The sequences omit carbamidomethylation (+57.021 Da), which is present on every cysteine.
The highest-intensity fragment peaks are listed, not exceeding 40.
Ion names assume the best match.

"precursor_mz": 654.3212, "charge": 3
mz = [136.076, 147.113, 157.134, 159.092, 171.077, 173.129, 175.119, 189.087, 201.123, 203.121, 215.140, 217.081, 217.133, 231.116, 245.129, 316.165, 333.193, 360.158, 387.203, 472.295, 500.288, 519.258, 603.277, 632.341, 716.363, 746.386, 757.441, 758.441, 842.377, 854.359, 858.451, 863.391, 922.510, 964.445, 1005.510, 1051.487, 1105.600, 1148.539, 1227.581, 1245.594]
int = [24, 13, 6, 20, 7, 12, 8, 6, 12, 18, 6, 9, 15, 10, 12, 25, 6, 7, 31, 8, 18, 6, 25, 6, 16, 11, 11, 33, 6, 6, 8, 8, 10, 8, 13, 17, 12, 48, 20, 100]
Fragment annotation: y1 147.113, imm. W 159.092, a2 189.087, b2 217.081, internal PF-CO 217.133, internal PF 245.129, y2-NH3 316.165, y2 333.193, internal DPF 360.158, y3-NH3 387.203, internal PFAAL 500.288, y4 519.258, b6 603.277, y5 632.341, b7 716.363, y6 746.386, y8 964.445, y9 1051.487, y10 1148.539, y11-H2O 1227.581, y11 1245.594
Interpretation: TDPFAALPPSSMNLDAWK
Match confidence: firm, 99%
PTMs: none | Theoretical neutral mass: 1959.9400 Da | Share of listed intensity explained: 66% | Backbone bonds with an ion: 11 of 17 | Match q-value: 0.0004 | Protein: Elongation factor 1-gamma (NEMVEDRAFT_v1g178546, A7RIW1) | Residues: 263-280 | Organism: Nematostella vectensis | Precursor neutral mass: 1959.942 Da | Order not shown by the fragments: T1-D2, P3-A6, S11-M12, D15-A16

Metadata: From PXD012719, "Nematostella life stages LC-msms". Organism(s): Nematostella vectensis. The sample was digested using trypsin. Mass spectrometer used: Q Exactive. These are deconvoluted peaks, so an ion of higher charge, the precursor included, can appear at its 1+ m/z.